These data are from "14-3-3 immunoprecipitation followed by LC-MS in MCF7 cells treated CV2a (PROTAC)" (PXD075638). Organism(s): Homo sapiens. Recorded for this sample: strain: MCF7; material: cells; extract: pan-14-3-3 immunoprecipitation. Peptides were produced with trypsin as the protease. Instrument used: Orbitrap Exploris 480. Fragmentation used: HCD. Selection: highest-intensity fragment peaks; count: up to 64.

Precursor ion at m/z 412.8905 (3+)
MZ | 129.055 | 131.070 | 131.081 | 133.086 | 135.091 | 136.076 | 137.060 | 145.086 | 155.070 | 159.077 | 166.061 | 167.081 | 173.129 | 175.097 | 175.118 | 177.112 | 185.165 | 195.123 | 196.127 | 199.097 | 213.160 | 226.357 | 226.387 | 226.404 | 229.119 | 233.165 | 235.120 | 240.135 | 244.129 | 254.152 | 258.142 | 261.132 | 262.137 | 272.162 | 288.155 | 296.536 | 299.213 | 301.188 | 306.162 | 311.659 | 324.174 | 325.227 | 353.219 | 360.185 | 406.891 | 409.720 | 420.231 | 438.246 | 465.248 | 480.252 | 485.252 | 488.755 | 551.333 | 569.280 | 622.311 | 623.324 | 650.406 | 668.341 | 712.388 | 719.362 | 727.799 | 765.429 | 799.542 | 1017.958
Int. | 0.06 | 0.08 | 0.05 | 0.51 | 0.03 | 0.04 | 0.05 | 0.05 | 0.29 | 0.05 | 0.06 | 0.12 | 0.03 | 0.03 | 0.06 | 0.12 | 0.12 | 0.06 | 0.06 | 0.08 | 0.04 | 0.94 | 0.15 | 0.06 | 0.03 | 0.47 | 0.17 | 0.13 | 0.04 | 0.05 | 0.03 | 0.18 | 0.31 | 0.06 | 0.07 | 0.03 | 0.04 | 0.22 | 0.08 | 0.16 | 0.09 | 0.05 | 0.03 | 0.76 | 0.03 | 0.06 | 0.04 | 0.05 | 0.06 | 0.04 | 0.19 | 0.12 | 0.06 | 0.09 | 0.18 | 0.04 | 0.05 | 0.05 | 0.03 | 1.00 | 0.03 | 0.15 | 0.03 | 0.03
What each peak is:
  136.076 Imm-Y
  175.118 y1
  233.165 a2
  254.152 internal-LGT-H2O
  272.162 internal-LGT
  311.659 y4^2
  360.185 y5^2
  409.720 y6^2
  485.252 y3
  488.755 y8^2
  622.311 y4
  719.362 y5
Putative IDs:
* FLGTVPHFYR (99%)
Modifications: none
Elemental formula: C61H85N15O13
Error: +3.7 ppm
Intensity explained: 37%
Bonds covered: 6 of 9
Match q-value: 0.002
Neutral mass: 1235.650 Da
Probably co-isolated: QMVIDVLHPGK (3+, m/z 412.90): y3 301.188, y4 438.246, y5 551.333, y7 765.429